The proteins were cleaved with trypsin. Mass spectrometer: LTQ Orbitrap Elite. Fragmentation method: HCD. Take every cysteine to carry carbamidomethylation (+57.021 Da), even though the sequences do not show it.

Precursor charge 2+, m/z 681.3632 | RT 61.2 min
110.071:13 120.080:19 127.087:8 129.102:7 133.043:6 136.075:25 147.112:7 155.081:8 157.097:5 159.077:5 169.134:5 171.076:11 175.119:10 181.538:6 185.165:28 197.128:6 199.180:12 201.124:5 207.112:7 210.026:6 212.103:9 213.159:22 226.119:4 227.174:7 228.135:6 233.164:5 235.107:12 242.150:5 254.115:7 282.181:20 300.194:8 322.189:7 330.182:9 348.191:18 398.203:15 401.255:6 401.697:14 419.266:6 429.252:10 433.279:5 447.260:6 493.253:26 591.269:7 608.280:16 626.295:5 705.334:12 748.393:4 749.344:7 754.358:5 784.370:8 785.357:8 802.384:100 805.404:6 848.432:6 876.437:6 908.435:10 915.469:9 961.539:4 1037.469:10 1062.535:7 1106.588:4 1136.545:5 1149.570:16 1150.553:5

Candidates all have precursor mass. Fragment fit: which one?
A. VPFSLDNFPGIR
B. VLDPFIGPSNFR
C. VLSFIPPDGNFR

(C)
Matched b and y ions by option: 2 for A, 4 for B and 13 for C.

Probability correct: 99%
What each peak is: {"Imm-F": 120.08, "y_1": 175.12, "a_2": 185.17, "LS internal": 201.12, "SF-CO internal": 207.11, "b_2": 213.16, "SF internal": 235.11, "b_3-H2O": 282.18, "b_3": 300.19, "y_2": 322.19, "LSF-H2O internal": 330.18, "LSF internal": 348.19, "y_7²⁺": 401.70, "a_4": 419.27, "b_4-H2O": 429.25, "b_4": 447.26, "y_4": 493.25, "y_5": 608.28, "y_6": 705.33, "y_7-H2O": 784.37, "y_7-NH3": 785.36, "y_7": 802.38, "y_8": 915.47, "y_9": 1062.54, "y_10": 1149.57}